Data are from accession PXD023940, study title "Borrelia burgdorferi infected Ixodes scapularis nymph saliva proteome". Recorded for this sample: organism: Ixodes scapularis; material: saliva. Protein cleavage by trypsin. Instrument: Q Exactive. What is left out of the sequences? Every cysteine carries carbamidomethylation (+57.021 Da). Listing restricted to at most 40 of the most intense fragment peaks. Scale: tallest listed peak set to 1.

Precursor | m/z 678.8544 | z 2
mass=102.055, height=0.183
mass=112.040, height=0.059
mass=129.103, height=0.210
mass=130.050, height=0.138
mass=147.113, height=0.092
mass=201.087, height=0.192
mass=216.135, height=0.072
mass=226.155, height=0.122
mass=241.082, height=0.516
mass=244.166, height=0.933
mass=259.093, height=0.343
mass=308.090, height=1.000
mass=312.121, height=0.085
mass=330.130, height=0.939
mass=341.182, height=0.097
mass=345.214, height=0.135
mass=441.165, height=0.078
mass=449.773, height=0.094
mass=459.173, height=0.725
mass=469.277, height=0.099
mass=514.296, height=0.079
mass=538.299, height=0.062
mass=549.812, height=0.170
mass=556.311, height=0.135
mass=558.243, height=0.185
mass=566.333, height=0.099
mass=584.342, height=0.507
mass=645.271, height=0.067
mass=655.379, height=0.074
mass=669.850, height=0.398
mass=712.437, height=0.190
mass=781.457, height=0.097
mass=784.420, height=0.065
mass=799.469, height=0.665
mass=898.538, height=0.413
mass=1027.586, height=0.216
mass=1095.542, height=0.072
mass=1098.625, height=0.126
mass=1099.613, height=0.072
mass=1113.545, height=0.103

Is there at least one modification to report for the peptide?
Yes, it is modified: acetylation on the N-terminus.

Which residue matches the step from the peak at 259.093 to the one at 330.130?
Gap: 71.037 | Match: alanine (A) | Residue mass: 71.037

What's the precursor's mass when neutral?
1355.694 Da, found by subtracting 1.00728 from the m/z and multiplying the difference by 2.

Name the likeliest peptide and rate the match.
[+42.0106]-SEAEVSKPAATPK - secure

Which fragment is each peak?
147.113  y1
244.166  y2
345.214  y3
584.342  y6
712.437  y7
799.469  y8
898.538  y9
449.773  y9^2
1027.586  y10
514.296  y10^2
1098.625  y11
549.812  y11^2
130.050  b1
259.093  b2
330.130  b3
459.173  b4
558.243  b5
645.271  b6
1113.545  b11
129.103  y1-H2O
226.155  y2-H2O
469.277  y5-H2O
566.333  y6-H2O
781.457  y8-H2O
241.082  b2-H2O
312.121  b3-H2O
441.165  b4-H2O
1095.542  b11-H2O
102.055  a1
669.850  precursor-H2O^2
201.087  EA internal
216.135  SK internal
341.182  PAAT internal

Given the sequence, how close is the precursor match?
Error +0.7 ppm vs. calculated m/z 678.8539.

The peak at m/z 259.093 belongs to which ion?
m/z 259.093 is identified as b2, representing the first 2 residues (SE), charge 1+.

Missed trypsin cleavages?
No site was missed.

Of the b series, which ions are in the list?
b1, b2, b3, b4, b5, b6 and b11.